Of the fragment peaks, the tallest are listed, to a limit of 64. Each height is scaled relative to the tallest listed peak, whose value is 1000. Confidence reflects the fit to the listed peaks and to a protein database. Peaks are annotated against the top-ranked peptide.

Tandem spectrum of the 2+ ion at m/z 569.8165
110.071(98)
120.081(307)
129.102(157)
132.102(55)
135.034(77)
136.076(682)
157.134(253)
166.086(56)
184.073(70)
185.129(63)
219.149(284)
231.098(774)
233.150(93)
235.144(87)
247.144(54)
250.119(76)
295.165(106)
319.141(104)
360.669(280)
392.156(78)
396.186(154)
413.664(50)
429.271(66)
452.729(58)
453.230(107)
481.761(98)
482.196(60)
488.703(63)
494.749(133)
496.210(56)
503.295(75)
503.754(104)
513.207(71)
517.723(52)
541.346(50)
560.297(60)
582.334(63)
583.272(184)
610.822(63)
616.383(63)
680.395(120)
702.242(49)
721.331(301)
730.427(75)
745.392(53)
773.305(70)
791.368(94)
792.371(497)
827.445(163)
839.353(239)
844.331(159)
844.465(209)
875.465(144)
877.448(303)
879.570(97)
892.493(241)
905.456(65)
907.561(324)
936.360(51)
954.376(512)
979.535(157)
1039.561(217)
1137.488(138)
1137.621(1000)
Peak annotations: 132.102 (y1) | 295.165 (y2) | 892.493 (y7) | 1039.561 (y8) | 247.144 (b2) | 503.295 (b4) | 616.383 (b5) | 730.427 (b6) | 844.465 (b7) | 875.465 (y7-NH3) | 827.445 (b7-NH3) | 219.149 (a2) | 392.156 (int NNY) | 120.081 (imm(F)) | 136.076 (imm(Y))
Putative peptide: VFKQINNYI
Probability correct: 0.99
Share of listed intensity explained: 26%
Cleavages seen: 7 of 8
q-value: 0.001
Protein match: Dedicator of cytokinesis protein 9 (DOCK9, Q9BZ29)
Observed mass: 1137.618 Da
Order taken from the database: K3-Q4

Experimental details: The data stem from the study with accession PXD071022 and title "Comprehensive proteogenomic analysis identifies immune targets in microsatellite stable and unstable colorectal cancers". Organism of origin: Homo sapiens. The samples were not digested with a protease. Acquired on Orbitrap Ascend.